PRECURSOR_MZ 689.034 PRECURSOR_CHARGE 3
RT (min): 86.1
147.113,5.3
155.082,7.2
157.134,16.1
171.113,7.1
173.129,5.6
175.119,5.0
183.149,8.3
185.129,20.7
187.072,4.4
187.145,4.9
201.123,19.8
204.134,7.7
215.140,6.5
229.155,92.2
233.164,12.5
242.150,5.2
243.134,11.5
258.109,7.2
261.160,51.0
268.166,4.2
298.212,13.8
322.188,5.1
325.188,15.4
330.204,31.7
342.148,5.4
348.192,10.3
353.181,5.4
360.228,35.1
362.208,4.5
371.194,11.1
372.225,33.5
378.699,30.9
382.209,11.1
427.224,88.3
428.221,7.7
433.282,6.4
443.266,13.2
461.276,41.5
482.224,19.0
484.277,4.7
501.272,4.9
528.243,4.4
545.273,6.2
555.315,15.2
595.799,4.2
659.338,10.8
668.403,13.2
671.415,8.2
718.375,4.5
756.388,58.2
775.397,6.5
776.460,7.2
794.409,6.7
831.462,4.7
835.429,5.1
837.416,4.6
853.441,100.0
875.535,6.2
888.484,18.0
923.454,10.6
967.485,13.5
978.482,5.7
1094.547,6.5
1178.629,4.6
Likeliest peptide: ALLEQIYGPLNPPSAQ(+0.98)PAGK
Posterior probability: 0.99
Mods: deamidation on Q16; Molecular formula: C94H149N23O29; Monoisotopic mass: 2064.0892 Da; Stretches of unproven order: A1-L2, E4-Q5, P9-L10, S14-A15, P17-A18
Annotated peaks: 147.113 (y1), 155.082 (internal GP), 157.134 (a2), 185.129 (b2), 204.134 (y2), 215.140 (internal LE-CO), 242.150 (internal QI), 243.134 (internal LE), 258.109 (internal EQ), 268.166 (internal GPL), 298.212 (b3), 325.188 (internal PLN), 353.181 (internal PPSA), 371.194 (internal LEQ), 372.225 (y4), 378.699 (y8++), 382.209 (internal GPLN), 427.224 (y9++), 482.224 (internal PPSAQ(+0.98)), 484.277 (internal LLEQ), 501.272 (y5), 555.315 (b5), 659.338 (y7), 668.403 (b6), 756.388 (y8), 831.462 (b7), 835.429 (y9-H2O), 853.441 (y9), 888.484 (b8), 967.485 (y10)

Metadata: Sample source (organism): Methylocystis hydrogenophila. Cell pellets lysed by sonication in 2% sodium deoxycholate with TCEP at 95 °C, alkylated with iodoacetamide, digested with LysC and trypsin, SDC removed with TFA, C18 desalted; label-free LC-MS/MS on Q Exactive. Recorded for this sample: strain: SC2; material: cells. The protease used was trypsin. Acquired on Q Exactive.